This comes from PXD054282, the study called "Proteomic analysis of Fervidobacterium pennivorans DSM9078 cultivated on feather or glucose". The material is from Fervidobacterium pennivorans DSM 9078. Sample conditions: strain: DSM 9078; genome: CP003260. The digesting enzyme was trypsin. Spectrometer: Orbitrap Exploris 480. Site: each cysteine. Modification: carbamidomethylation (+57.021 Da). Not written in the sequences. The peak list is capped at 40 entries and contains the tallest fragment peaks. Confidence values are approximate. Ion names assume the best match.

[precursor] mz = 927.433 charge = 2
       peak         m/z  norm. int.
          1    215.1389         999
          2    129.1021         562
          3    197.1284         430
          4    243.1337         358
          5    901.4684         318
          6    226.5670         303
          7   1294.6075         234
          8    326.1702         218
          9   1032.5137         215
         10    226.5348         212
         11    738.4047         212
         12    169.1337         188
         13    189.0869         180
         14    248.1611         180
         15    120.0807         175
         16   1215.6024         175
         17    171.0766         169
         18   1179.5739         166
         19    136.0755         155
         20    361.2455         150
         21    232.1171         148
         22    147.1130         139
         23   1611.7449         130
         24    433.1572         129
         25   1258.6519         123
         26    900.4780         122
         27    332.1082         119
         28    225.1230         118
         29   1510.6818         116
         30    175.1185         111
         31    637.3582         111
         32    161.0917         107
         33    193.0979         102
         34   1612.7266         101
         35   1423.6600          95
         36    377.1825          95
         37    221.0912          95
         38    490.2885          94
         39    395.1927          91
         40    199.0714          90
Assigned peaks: y1 at 147.11, y2 at 248.16, y3 at 361.25, y4 at 490.29, y5 at 637.36, y6 at 738.40, y7 at 901.47, y8 at 1032.51, y9 at 1179.57, y10 at 1294.61, y11 at 1423.66, y12 at 1510.68, b2 at 243.13, y1-18 at 129.10, b2-18 at 225.12, b3-18 at 326.17, a2 at 215.14, internal-TS-28 at 161.09, internal-TS-18 at 171.08, internal-TS at 189.09, internal-SED at 332.11, internal-TSED at 433.16, imm(F) at 120.08, imm(Y) at 136.08
Interpretation: EITSEDFMYTFQ[+0.9840]LTK (confidence 99%)
Modifications: deamidation on Q12; Monoisotopic mass: 1852.8441 Da; Protein match: ABC-type dipeptide transport system, periplasmic component (Ferpe_0409, H9UAK6); Residues: 102-116; Protein's organism: Fervidobacterium pennivorans; Residues whose order the peaks leave open: E1-I2